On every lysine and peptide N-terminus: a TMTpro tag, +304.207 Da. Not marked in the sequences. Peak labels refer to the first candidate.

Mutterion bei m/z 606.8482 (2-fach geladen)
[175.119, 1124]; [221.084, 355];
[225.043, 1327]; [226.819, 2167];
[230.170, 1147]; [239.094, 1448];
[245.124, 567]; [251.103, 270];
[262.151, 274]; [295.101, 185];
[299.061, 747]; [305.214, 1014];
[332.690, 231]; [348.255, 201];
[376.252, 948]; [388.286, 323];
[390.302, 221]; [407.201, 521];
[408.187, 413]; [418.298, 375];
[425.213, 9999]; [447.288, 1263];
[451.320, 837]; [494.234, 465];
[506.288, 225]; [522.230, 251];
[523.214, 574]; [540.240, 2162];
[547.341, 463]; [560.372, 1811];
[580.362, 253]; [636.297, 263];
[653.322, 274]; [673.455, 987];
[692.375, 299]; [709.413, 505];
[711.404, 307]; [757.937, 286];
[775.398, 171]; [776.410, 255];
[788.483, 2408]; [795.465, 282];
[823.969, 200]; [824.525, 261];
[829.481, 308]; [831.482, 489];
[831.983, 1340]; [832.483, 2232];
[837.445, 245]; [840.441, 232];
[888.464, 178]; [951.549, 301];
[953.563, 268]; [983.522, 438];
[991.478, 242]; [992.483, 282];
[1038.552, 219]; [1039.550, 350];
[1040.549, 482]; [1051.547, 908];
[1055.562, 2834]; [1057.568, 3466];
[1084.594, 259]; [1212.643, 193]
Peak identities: 175.12 -> y1, 245.12 -> y2-NH3, 251.10 -> int YS, 262.15 -> y2, 305.21 -> tag ion, 348.26 -> a1, 376.25 -> b1, 407.20 -> y3-H2O, 408.19 -> y3-NH3, 425.21 -> y3, 447.29 -> b2, 522.23 -> y4-H2O, 523.21 -> y4-NH3, 540.24 -> y4, 560.37 -> b3, 636.30 -> y5-NH3, 653.32 -> y5, 673.46 -> b4, 788.48 -> b5, 837.45 -> y7, 951.55 -> b6
Hits:
  AAILN(deam)YSR, very high
Mods: deamidation on N5 | Elemental formula: C48[13C]7H90N12[15N]2O16 | Calculated mass: 1211.6835 Da | Bond coverage: 7 of 7 | Order not fixed by the main ion series: none

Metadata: enzyme=trypsin. The instrument in this experiment was Orbitrap Fusion Lumos.